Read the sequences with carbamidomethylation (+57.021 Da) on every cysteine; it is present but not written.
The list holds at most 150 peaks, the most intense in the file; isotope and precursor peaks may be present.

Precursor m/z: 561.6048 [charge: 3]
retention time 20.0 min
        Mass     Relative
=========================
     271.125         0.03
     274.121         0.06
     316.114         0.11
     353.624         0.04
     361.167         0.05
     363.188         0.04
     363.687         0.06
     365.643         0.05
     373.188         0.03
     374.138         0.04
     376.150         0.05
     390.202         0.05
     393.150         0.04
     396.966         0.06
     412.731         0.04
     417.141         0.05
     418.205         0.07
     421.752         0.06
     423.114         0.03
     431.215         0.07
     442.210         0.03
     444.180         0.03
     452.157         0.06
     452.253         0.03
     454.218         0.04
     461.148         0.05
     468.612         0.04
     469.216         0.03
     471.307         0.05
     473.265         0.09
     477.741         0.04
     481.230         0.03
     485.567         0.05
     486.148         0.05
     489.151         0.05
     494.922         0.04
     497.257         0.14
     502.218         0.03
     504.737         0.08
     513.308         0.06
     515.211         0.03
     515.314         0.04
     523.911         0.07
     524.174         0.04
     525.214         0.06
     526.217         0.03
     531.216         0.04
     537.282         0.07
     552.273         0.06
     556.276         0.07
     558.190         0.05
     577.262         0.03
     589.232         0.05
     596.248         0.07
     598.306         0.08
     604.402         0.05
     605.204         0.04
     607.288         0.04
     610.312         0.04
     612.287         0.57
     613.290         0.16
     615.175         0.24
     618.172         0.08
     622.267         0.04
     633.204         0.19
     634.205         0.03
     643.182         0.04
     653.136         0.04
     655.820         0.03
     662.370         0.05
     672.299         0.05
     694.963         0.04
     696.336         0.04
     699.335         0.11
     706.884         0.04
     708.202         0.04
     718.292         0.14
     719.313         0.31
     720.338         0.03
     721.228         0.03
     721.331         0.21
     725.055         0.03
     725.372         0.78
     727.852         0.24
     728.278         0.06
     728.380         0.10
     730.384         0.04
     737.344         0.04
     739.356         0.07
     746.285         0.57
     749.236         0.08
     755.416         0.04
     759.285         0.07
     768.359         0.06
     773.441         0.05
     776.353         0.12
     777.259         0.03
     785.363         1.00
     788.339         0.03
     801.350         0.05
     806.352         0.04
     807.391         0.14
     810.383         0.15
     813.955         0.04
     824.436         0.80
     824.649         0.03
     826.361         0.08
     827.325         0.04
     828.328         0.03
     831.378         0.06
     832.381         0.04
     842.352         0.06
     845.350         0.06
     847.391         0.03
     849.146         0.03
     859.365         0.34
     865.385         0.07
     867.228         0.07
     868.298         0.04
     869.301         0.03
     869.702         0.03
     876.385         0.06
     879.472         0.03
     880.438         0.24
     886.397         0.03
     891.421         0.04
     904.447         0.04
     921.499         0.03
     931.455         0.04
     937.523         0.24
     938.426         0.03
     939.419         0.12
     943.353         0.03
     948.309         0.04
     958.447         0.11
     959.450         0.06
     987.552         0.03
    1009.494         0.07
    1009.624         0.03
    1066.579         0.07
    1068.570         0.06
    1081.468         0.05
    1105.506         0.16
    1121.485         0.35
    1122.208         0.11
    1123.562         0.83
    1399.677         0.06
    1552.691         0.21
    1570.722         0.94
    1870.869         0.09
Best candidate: LN(+0.98)GSDEEIVIDAHNR, 99%
Modified residues: deamidation on N2 | Elemental formula: C69H111N21O28 | Explained intensity: 40% | Measured neutral mass: 1681.793 Da
Peak annotations:
497.257 y4
612.287 y5
725.372 y6
363.188 y6^2
824.436 y7
412.731 y7^2
937.523 y8
1066.579 y9
598.306 y10^2
655.820 y11^2
699.335 y12^2
727.852 y13^2
485.567 y13^3
785.363 y14^2
523.911 y14^3
746.285 b7
859.365 b8
958.447 b9
1552.691 y14-NH3
776.353 y14-H2O^2
728.278 b7-H2O
842.352 b8-NH3
718.292 a7
831.378 a8
613.290 y5 M+1
832.381 a8 M+1
959.450 b9 M+1

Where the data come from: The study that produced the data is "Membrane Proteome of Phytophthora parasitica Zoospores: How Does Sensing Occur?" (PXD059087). Organism: Phytophthora nicotianae. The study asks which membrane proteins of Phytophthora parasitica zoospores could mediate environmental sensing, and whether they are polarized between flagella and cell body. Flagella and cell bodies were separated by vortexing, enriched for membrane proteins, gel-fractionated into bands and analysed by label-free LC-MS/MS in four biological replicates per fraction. Sample conditions: material: zoospore cell body membrane fraction; time: zoospore stage; medium: V8 liquid medium, then 2% water agar for 7 days, zoospores released in water; extract: membrane-enriched (Mem-PER), SDS-PAGE gel band in-gel tryptic digest. Digestion enzyme: trypsin. Source instrument: timsTOF Pro.